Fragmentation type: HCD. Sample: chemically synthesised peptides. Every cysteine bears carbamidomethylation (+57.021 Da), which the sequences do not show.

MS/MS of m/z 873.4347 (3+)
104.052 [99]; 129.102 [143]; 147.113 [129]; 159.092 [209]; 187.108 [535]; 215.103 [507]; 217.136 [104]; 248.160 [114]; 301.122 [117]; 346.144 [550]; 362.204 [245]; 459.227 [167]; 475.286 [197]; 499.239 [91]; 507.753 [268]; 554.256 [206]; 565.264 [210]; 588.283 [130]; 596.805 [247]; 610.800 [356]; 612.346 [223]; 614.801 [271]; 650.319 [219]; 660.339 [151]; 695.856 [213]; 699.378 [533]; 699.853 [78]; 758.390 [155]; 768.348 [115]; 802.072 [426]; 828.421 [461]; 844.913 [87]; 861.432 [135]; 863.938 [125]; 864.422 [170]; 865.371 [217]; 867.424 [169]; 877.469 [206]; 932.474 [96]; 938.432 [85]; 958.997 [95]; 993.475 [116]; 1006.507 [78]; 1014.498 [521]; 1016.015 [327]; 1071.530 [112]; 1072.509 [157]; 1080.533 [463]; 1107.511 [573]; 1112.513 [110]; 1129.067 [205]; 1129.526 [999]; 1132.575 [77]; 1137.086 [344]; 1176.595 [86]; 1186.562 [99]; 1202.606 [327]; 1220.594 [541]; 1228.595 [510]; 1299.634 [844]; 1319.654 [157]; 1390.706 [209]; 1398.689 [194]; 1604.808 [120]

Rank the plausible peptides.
{"DVMLENYKNLVAVDWESHINTK": "99%"}

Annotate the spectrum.
immonium M: 104.052
y1-H2O: 129.102
y1: 147.113
immonium W: 159.092
a2: 187.108
b2: 215.103
y2: 248.160
b3: 346.144
y3: 362.204
b4: 459.227
y4: 475.286
y8-NH3²⁺: 499.239
y8²⁺: 507.753
b9²⁺: 554.256
y9²⁺: 565.264
b10²⁺: 610.800
y5: 612.346
y10²⁺: 614.801
y11²⁺: 650.319
b11²⁺: 660.339
b12²⁺: 695.856
y6: 699.378
y12²⁺: 699.853
y19³⁺: 758.390
y20³⁺: 802.072
y7: 828.421
b7: 865.371
prec-H2O³⁺: 867.424
y15²⁺: 877.469
y16²⁺: 958.997
b8: 993.475
y8: 1014.498
y17²⁺: 1016.015
y18-H2O²⁺: 1071.530
b18²⁺: 1072.509
y18²⁺: 1080.533
b9: 1107.511
y9-NH3: 1112.513
y9: 1129.526
y19²⁺: 1137.086
y20²⁺: 1202.606
b10: 1220.594
y10: 1228.595
y11: 1299.634
b11: 1319.654
b12: 1390.706
y12: 1398.689
b14: 1604.808